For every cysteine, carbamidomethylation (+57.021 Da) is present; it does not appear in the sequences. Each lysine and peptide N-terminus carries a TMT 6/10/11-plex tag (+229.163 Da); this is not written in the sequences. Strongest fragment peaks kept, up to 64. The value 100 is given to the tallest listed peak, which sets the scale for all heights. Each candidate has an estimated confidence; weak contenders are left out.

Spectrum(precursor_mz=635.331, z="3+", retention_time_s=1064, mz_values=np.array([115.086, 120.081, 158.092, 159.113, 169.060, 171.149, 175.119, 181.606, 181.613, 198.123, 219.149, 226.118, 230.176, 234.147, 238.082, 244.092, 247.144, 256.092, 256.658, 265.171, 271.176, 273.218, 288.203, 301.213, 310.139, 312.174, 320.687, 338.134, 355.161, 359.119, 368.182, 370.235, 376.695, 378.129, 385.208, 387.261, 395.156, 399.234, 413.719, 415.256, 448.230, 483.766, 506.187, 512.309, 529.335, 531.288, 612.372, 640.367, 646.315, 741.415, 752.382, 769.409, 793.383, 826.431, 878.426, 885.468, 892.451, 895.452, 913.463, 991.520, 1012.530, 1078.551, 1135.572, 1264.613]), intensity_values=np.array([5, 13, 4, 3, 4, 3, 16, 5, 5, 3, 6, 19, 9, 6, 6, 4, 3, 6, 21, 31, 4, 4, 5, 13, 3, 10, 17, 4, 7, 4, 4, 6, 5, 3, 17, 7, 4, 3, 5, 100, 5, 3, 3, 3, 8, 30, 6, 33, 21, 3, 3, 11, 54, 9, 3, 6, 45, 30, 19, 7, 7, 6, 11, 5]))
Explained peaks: immonium F 120.081; y1-NH3 158.092; y1 175.119; internal PQ-CO 198.123; internal VF-CO 219.149; internal PQ 226.118; internal DQ 244.092; internal VF 247.144; y2-NH3 271.176; y2 288.203; internal PQE 355.161; internal DDQ 359.119; internal FDD 378.129; y3-NH3 399.234; b2 415.256; internal FDDQ 506.187; b3 512.309; y4 531.288; b4 640.367; y5 646.315; b5-NH3 752.382; b5 769.409; y6 793.383; b6 826.431; a7 885.468; y7 892.451; b7-H2O 895.452; b7 913.463; y8 991.520; b8 1012.530; y9 1078.551; y10 1135.572; y11 1264.613
Best candidate: ANPQEGSVVFDDQIR
Probability: 99%
Modified residues: only the fixed ones | Elemental formula: C79[13C]4H131N22[15N]O28 | Theoretical neutral mass: 1902.9638 Da | Bonds covered: 12 of 14 | Protein: Glutamate--tRNA ligase (gltX, Q8XBN2) | Location: 143-157 | Precursor neutral mass: 1902.971 Da | Peptide ends: one end was not made by the enzyme

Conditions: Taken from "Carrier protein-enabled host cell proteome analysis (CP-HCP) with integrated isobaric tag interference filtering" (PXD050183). Organism of origin: Escherichia coli. The study tests how a high-abundance recombinant protein (BSA) interferes with quantification of E. coli host cell proteins in TMT-multiplexed carrier-proteome experiments. It compares MS2 and MS3 (SPS with real-time search) acquisition methods and introduces an interference detection channel to flag co-isolation and co-fragmentation. Conditions of this sample: strain: DH5-alpha; material: cell lysate digest; medium: LB broth. Digested with trypsin. Instrument = Orbitrap Fusion; fragmentation = HCD.